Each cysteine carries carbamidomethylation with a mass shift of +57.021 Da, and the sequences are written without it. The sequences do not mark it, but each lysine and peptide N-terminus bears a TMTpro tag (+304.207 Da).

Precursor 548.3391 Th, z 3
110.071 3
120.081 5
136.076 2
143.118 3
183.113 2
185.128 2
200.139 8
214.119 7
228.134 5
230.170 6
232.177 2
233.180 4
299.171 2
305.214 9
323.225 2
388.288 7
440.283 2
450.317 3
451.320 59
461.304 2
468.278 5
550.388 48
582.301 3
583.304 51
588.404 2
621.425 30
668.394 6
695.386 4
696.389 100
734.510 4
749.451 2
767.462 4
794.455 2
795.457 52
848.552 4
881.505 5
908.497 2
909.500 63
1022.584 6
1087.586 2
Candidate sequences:
1. YDLVNLAVK (99%)
Modified residues: only the fixed ones | Chemical formula: C64[13C]14H129N13[15N]4O20 | Monoisotopic mass: 1641.9951 Da | Intensity explained: 90% | Backbone bonds with an ion: 8 of 8 | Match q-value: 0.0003 | Order taken from the database: none
Assigned peaks:
110.071 3 none
120.081 5 none
136.076 2 Y immonium
143.118 3 none
183.113 2 none
185.128 2 int LA
200.139 8 int NL-CO
214.119 7 int VN
228.134 5 int NL
230.170 6 none
232.177 2 none
233.180 4 none
299.171 2 int NLA
305.214 9 cleaved tag
323.225 2 none
388.288 7 none
440.283 2 a1+
450.317 3 none
451.320 59 y1+
461.304 2 none
468.278 5 b1+
550.388 48 y2+
582.301 3 none
583.304 51 b2+
588.404 2 none
621.425 30 y3+
668.394 6 a3+
695.386 4 none
696.389 100 b3+
734.510 4 y4+
749.451 2 none
767.462 4 a4+
794.455 2 none
795.457 52 b4+
848.552 4 y5+
881.505 5 a5+
908.497 2 none
909.500 63 b5+
1022.584 6 b6+
1087.586 2 none

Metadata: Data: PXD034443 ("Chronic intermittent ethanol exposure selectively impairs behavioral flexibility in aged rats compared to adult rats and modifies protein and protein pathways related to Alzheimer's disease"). The sample comes from Rattus norvegicus. Conditions of this sample: material: hippocampus; time: aged (70 weeks old at start); tmt mix: ethanol gavage and water gavage rats; fraction: 13. Proteins were subjected to digestion with trypsin. Instrument used: Q Exactive HF.